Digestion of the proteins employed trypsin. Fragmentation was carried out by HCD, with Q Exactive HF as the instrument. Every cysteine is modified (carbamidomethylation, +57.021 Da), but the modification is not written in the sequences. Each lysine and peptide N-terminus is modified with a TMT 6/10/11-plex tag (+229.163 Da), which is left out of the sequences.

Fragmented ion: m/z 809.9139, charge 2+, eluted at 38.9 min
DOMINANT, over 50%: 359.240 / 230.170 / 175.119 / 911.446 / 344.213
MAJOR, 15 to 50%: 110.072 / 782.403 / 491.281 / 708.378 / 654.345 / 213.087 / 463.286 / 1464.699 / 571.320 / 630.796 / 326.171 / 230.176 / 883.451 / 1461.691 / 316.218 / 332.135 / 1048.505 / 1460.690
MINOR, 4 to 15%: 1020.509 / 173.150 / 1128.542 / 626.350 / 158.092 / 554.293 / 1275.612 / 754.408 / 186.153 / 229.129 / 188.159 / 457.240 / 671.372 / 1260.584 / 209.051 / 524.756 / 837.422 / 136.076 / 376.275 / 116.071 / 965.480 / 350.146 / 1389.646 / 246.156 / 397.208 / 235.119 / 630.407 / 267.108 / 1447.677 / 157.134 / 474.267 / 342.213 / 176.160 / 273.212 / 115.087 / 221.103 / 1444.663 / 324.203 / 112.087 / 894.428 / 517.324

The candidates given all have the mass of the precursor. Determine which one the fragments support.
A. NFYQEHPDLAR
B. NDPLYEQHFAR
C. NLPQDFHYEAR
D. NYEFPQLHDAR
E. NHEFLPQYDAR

Select A (NFYQEHPDLAR). The number of matched b and y ions is 19 for A, 4 for B, 4 for C, 4 for D and 4 for E.

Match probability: 0.99
Assignments:
110.07 imm H
112.09 imm R-NH3
136.08 imm Y
158.09 y1-NH3
175.12 y1
213.09 PD internal
229.13 y2-NH3
230.17 intact tag
235.12 HP internal
246.16 y2
267.11 EH internal
316.22 a1
326.17 PDL internal
342.21 y3-NH3
344.21 b1
350.15 HPD internal
359.24 y3
397.21 PDLA internal
457.24 y4-NH3
463.29 a2
474.27 y4
491.28 b2
524.76 b6++
554.29 y5-NH3
571.32 y5
626.35 a3
630.80 b8++
654.35 b3
708.38 y6
754.41 a4
782.40 b4
837.42 y7
883.45 a5
911.45 b5
965.48 y8
1020.51 a6
1048.51 b6
1128.54 y9
1260.58 b8
1275.61 y10